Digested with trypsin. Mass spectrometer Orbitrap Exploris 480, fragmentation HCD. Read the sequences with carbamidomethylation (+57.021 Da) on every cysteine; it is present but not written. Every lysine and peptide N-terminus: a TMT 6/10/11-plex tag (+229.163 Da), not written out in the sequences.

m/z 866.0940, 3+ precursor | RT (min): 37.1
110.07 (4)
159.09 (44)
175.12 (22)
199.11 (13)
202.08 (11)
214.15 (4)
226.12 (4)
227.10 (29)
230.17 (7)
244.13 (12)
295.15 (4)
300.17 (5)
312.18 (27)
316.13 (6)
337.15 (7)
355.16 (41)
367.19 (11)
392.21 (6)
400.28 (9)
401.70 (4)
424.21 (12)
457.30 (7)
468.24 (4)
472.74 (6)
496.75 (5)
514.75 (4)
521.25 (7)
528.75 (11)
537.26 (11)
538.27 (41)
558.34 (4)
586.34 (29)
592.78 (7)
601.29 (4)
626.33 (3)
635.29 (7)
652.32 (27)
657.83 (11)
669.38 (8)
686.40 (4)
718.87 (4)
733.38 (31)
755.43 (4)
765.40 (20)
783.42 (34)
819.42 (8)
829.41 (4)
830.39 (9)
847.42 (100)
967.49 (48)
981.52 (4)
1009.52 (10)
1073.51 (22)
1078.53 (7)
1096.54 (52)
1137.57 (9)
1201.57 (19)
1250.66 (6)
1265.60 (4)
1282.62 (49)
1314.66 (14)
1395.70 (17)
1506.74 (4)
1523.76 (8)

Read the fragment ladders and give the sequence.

The precursor has m/z 866.0940 and charge 3+, which gives a neutral mass of 2595.260 Da.

y ions: C-terminus first, starting mass water plus a proton (19.018):
y1 175.12: +156.10 = R
y2 312.18: +137.06 = H
y4 538.27: +226.09 = a gap, perhaps E + P
y5 652.32: +114.05 = N
y6 765.40: +113.08 = L/I
y8 967.49: +202.09 = a gap, perhaps A + M, or T + T
y9 1096.54: +129.05 = E
y10 1282.62: +186.08 = W
y11 1395.70: +113.08 = L/I
y12 1523.76: +128.06 = Q
Gap between the last y ion and the whole peptide (MH+): 1072.51 = an unresolved gap

b fragments, read from the N-terminus, starting with one proton (1.007):
b2 400.28: +399.27 = a gap, perhaps A + V, or G + L/I, after taking off the terminal +229.16
b3 457.30: +57.02 = G
b4 586.34: +129.04 = E
b5 733.38: +147.04 = M(+15.99)
b6 847.42: +114.04 = N
b8 1073.51: +226.09 = a gap, perhaps E + P
b9 1201.57: +128.06 = Q
b10 1314.66: +113.09 = L/I

Together the steps give <399.27>GEM[+15.9949]N<226.09>QLWE<202.09>LN<226.09>HR, with each open stretch written as its mass. L = Leu or Ile.

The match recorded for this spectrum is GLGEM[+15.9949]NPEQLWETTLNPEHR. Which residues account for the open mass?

399.27 = [+229.1629]-GL (calculated 399.268)
226.09 = PE (calculated 226.095)
202.09 = TT (calculated 202.095)
226.09 = PE (calculated 226.095)
Calculated mass 2595.259 Da; observed 2595.260 Da.

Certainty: 0.99
Fragment annotation: b(6) at 847.42, y(9) at 1096.54, y(10) at 1282.62, y(8) at 967.49, immonium W at 159.09, internal PEQ at 355.16, y(4) at 538.27, b(6)-64 at 783.42, b(5) at 733.38, b(4) at 586.34, internal PE at 227.10, y(2) at 312.18, y(5) at 652.32, y(1) at 175.12, b(8) at 1073.51, y(6) at 765.40, b(9) at 1201.57, y(11) at 1395.70, b(10) at 1314.66, internal PE-28 at 199.11, b(8)-64 at 1009.52, b(9)-64 at 1137.57, b(6)-17 at 830.39, b(2) at 400.28, y(12) at 1523.76, a(6) at 819.42, b(5)-64 at 669.38, internal PEQ-18 at 337.15, b(3) at 457.30, y(9)-18 at 1078.53, tag ion at 230.17, y(5)-17 at 635.29, y(4)-17 at 521.25, internal WE at 316.13, b(10)-64 at 1250.66, internal LW at 300.17, immonium H at 110.07, y(10)-17 at 1265.60, a(4) at 558.34, y(2)-17 at 295.15, y(12)-17 at 1506.74, internal PEQL at 468.24, b(6)-18 at 829.41